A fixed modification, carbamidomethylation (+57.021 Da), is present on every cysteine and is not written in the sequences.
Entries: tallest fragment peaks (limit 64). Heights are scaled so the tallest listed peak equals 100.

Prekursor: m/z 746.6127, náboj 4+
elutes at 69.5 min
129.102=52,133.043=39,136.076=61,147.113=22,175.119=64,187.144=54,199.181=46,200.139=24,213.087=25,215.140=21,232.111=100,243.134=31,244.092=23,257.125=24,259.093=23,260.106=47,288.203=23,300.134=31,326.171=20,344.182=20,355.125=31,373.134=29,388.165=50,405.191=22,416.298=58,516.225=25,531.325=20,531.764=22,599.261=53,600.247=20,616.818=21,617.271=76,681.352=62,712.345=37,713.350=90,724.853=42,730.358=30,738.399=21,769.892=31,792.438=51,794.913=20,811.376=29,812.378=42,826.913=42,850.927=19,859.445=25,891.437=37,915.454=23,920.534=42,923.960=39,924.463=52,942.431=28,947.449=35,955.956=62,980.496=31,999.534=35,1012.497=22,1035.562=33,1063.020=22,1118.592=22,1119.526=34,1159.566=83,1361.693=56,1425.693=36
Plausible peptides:
1) CVQQTIETIEENIGWM(+15.99)DKNFDKIR 99%
Modifications: oxidation on M16
Chemical formula: C128H203N35O43S2
Monoisotopic mass: 2982.4215 Da
Precursor mass error: +0.1 ppm
Explained intensity: 73%
Precursor neutral mass: 2982.422 Da
Order not shown by the fragments: C1-V2, G14-M16, N19-F20
Labelled peaks:
175.119: y1
288.203: y2
416.298: y3
531.325: y4
792.438: y6
920.534: y7
1035.562: y8
1425.693: y11
713.350: y11^2+
769.892: y12^2+
826.913: y13^2+
891.437: y14^2+
955.956: y15^2+
1012.497: y16^2+
1063.020: y17^2+
260.106: b2
388.165: b3
516.225: b4
617.271: b5
730.358: b6
200.139: y3-NH3^2+
1118.592: y9-CH4SO
1361.693: y11-CH4SO
681.352: y11-CH4SO^2+
794.913: y13-CH4SO^2+
923.960: y15-CH4SO^2+
947.449: y15-NH3^2+
980.496: y16-CH4SO^2+
599.261: b5-H2O
600.247: b5-NH3
712.345: b6-H2O
942.431: b8-H2O
133.043: a1
232.111: a2
187.144: internal-TI-CO
215.140: internal-TI
243.134: internal-IE
244.092: internal-EN
257.125: internal-QQ
259.093: internal-EE
326.171: internal-TIE-H2O
344.182: internal-TIE
355.125: internal-EEN-H2O
373.134: internal-EEN
924.463: y15-CH4SO^2+ 13C

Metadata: The material is from Homo sapiens. Sample conditions: clinical group: histologically normal; time: adult; material: natural killer cells; extract: basic reversed-phase peptide fractionation; method: basic reversed-phase fractionation, LTQ Orbitrap Elite; fraction: 19. The peptides come from proteins digested with trypsin. Note that fragmentation was by HCD.